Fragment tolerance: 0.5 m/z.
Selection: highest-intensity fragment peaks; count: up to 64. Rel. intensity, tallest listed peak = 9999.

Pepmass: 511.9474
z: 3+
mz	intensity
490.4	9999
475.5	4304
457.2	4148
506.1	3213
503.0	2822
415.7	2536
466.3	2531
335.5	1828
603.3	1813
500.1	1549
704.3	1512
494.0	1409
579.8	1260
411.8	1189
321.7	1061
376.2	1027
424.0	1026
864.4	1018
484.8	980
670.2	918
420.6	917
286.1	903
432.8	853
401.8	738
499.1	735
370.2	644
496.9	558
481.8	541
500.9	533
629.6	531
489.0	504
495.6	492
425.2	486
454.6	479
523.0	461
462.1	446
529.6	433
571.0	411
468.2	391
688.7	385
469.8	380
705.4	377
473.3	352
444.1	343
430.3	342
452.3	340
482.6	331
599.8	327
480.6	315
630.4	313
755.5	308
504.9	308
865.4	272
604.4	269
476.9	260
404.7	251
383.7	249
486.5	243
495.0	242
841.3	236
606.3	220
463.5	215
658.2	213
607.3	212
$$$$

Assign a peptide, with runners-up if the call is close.
[TMT6plex]-GHM[Oxidation]VC[Carbamidomethyl]TLNK[TMT6plex]
Estimated probability: 99%
Also possible: none close

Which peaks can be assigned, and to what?
376.2 (y1); 490.4 (y2); 603.3 (y3); 704.3 (y4); 864.4 (y5); 432.8 (y5++); 286.1 (b3++); 670.2 (b4); 335.5 (b4++); 415.7 (b5++); 466.3 (b6++); 579.8 (b8++); 457.2 (b6-H2O++); 506.1 (precursor-H2O+++); 604.4 (y3 iso1); 705.4 (y4 iso1); 865.4 (y5 iso1)

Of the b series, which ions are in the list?
b3, b4, b5, b6 and b8.